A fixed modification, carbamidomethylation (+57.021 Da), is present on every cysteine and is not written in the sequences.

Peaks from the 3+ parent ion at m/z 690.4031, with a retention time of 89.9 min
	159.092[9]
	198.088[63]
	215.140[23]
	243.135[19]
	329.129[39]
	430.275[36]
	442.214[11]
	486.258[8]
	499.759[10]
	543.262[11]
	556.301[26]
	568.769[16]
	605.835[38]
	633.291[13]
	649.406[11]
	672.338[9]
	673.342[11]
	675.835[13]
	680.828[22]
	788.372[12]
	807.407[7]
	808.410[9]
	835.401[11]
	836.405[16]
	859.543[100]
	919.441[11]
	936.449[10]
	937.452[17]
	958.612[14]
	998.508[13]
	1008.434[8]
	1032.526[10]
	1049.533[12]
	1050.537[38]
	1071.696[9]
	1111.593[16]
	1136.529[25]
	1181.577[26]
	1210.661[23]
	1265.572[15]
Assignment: YRQPQDPLLVPLFTLIR - 90%
Protein match: Chaperone protein YcdY (ycdY, P75915) | Protein positions: 16-32 | Organism: Escherichia coli | Measured neutral mass: 2068.187 Da | Termini: one end was not made by the enzyme
Peak annotations: y7 (859.543), b10 2+ (605.835), y7 2+ (430.275), b9 2+ (556.301), b10 (1210.661), internal-TL (215.140), b9 (1111.593), y8 (958.612), b8 (998.508), b6 (788.372), b5 (673.342), y5 (649.406), b8 2+ (499.759), y9 (1071.696)

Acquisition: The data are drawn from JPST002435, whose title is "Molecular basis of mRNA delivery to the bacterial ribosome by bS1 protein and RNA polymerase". The sample material stems from Escherichia coli. Recorded for this sample: fraction: peptide SEC fraction 8. The sample was digested using trypsin. MS/MS on Orbitrap Fusion Lumos, fragmentation by HCD.